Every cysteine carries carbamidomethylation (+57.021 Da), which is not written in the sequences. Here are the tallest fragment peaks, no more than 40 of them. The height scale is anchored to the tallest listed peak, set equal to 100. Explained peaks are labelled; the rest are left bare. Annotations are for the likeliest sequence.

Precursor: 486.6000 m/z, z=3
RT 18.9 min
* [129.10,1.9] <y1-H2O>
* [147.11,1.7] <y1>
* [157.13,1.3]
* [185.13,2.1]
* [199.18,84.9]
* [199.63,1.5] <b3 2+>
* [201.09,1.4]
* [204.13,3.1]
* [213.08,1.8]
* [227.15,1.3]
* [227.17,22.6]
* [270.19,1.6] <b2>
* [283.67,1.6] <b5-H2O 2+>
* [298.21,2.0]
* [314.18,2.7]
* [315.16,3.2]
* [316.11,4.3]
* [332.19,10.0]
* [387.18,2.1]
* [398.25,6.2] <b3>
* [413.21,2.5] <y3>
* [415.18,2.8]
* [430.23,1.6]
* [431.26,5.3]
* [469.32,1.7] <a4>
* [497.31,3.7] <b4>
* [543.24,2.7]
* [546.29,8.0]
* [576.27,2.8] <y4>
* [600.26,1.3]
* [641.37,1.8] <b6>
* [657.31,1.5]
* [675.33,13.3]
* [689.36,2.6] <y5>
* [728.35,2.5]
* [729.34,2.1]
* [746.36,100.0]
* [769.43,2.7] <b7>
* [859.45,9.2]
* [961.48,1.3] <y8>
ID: RIQVSGQLYHEK (fairly confident, 90%)
Chemical formula: C64H104N20O19; Precursor mass error: -0.3 ppm; Backbone bonds with an ion: 8 of 11; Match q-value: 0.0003; Taxon: Caenorhabditis elegans; Measured neutral mass: 1456.778 Da; Residues whose order the peaks leave open: R1-I2, S5-G6, H10-E11

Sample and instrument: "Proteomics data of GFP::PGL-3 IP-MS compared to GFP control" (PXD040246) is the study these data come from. Source organism: Caenorhabditis elegans. Experimental condition: material: embryos; treatment: heat stress (26 °C); extract: GFP-Trap immunoprecipitation. Enzyme used for proteolysis: trypsin. Instrument and fragmentation method: Orbitrap Exploris 480, HCD.